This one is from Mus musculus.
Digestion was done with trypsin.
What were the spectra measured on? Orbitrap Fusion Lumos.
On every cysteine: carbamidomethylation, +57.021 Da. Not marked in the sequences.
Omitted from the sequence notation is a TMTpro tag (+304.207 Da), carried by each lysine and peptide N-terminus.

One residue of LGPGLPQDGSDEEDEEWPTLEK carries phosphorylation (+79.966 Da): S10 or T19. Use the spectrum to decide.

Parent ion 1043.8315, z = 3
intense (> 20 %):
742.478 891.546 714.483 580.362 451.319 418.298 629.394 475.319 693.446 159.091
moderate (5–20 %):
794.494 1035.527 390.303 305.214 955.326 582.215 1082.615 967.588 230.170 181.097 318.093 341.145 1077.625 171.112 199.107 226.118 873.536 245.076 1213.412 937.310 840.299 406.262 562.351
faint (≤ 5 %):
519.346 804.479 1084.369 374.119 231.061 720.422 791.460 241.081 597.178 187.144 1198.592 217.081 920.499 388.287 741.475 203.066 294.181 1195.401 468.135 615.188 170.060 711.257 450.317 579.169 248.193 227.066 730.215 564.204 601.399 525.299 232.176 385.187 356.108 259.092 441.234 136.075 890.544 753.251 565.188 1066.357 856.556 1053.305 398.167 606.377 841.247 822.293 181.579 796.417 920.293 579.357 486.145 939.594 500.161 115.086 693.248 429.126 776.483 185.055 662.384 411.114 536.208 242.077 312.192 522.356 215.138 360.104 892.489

The site that agrees with y4 at 794.494, y5 at 891.546 and y6 at 1077.625 is S10 and not T19. The answer is S10, corresponding to LGPGLPQDGS(ph)DEEDEEWPTLEK.

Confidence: 99%
Fragment matches: 451.32 = y1, 580.36 = y2, 693.45 = y3, 794.49 = y4, 891.55 = y5, 1077.63 = y6, 418.30 = b1, 475.32 = b2, 629.39 = b4, 742.48 = b5, 967.59 = b7, 1082.62 = b8, 562.35 = y2-H2O, 776.48 = y4-H2O, 873.54 = y5-H2O, 390.30 = a1, 601.40 = a4, 714.48 = a5, 939.59 = a7, 171.11 = int(GL), 181.10 = int(PT-H2O), 187.14 = int(TL-CO), 199.11 = int(PT), 215.14 = int(TL), 217.08 = int(DE-CO), 226.12 = int(PQ), 227.07 = int(DE-H2O), 241.08 = int(EE-H2O), 245.08 = int(DE), 259.09 = int(EE), 294.18 = int(PTL-H2O), 312.19 = int(PTL), 341.15 = int(PQD), 356.11 = int(DEE-H2O), 374.12 = int(DEE), 385.19 = int(WPT), 398.17 = int(PQDG), 441.23 = int(PTLE), 159.09 = imm. W, 305.21 = cleaved tag